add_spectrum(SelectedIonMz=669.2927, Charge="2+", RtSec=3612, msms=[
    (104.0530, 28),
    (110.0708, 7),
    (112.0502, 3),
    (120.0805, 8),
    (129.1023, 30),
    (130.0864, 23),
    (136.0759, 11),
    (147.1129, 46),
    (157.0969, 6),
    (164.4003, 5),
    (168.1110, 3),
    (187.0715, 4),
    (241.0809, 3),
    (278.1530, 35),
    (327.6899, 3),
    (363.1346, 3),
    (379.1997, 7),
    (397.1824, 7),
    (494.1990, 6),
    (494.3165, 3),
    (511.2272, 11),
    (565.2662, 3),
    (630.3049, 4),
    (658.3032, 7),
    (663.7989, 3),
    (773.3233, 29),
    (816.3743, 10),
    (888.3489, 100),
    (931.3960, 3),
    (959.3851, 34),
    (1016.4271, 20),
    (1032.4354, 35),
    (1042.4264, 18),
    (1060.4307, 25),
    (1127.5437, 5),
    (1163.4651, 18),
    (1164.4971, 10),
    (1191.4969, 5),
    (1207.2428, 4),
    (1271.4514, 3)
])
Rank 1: [Gln->pyro-Glu]-QERNFDDATMK, 0.99
PTMs: cyclisation to pyroglutamate on the N-terminus; Elemental formula: C55H84N16O21S; Mass error: -0.7 ppm; Share of listed intensity explained: 78%; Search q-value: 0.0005; From protein: Calponin-2 (CNN2, Q99439); Organism: Homo sapiens; Order not shown by the fragments: Q1-E2
Peak identities:
104.05,immonium M
120.08,immonium F
129.10,y1-H2O
130.09,y1-NH3
147.11,y1
187.07,DA internal
241.08,b2
278.15,y2
379.20,y3
397.18,b3
494.20,b4-NH3
511.23,b4
565.27,y5
658.30,b5
773.32,b6
888.35,b7
931.40,a8
959.39,b8
1032.44,a9
1042.43,b9-H2O
1060.43,b9

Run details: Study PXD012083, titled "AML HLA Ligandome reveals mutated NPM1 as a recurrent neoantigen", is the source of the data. This one is from Homo sapiens. Experimental condition: material: peripheral blood mononuclear cells; clinical group: acute myeloid leukemia; extract: HLA-bound peptides (immunoprecipitation). Prep note: protease digestion skipped. Fragmentation mode: HCD.